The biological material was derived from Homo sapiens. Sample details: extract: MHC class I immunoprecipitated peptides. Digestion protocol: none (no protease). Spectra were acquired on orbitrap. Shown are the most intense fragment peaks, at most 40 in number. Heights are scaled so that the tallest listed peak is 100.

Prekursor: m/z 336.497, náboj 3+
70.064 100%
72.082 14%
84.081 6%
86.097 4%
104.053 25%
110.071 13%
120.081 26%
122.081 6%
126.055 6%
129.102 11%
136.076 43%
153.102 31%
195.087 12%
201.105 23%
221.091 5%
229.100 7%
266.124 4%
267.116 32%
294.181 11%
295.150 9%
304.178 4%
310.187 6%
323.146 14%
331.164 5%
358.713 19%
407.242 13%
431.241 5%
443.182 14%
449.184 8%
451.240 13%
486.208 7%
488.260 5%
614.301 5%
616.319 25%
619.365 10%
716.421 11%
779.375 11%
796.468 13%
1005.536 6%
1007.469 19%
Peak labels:
294.181	y2
431.241	y3
488.260	y4
616.319	y6
779.375	y7
229.100	b2
449.184	b4
201.105	a2
1007.469	parent
195.087	internal-GH
221.091	internal-YG
266.124	internal-AGH
323.146	internal-GAGH
70.064	imm P
84.081	imm K-NH3
104.053	imm M
110.071	imm H
120.081	imm F
136.076	imm Y
Proposed sequence: PMYGAGHKF
Match confidence: near certain, 99%
Alternatives: none
Formula: C47H66N12O11S; Theoretical neutral mass: 1006.4695 Da; Matched intensity: 60%; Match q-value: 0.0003; Protein: Dual E2 ubiquitin-conjugating enzyme/E3 ubiquitin-protein ligase BIRC6 (BIRC6, Q9NR09); Neutral mass: 1006.469 Da; Stretches of unproven order: P1-M2, K8-F9